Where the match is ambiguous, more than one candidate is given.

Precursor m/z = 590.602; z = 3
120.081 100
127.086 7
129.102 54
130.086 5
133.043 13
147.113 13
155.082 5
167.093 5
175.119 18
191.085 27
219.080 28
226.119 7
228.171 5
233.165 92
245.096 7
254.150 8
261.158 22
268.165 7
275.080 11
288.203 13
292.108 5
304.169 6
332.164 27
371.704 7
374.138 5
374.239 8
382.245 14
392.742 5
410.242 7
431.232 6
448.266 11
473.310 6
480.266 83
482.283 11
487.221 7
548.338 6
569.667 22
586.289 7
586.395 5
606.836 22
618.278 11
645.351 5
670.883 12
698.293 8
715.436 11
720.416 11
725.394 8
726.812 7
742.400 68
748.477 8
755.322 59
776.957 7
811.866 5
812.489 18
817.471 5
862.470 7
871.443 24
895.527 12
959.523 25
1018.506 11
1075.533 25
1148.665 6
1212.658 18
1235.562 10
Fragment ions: y1 +R 175.12; y2 +I 288.20; y3 +H[+57.0215] 482.28; y4 +Y 645.35; y5 +P 742.40; y5++ 371.70; y6 +E 871.44; y7 +F 1018.51; y8 +G 1075.53; y9 +C[+57.0215] 1235.56; y11++ +GC[+57.0215] 726.81; y12++ +G 755.32; y13++ +I 811.87; b2 +FI 261.16; a2 233.17; GGC[+57.0215] internal 275.08; imm. F 120.08; imm. C(cam) 133.04
Peptide call: FIGGC[+57.0215]C[+57.0215]GFEPYH[+57.0215]IR (high, 90%)
Mods: carbamidomethylation on C5, carbamidomethylation on C6 and carbamidomethylation on H12 | Calculated monoisotopic mass: 1768.7814 Da | Order not shown by the fragments: G4-C5

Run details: The material is from Scophthalmus maximus. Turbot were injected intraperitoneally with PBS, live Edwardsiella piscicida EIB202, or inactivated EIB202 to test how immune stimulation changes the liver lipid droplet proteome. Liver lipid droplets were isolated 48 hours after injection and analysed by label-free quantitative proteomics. Digested with trypsin. Instrument: Q Exactive HF (fragmentation by HCD).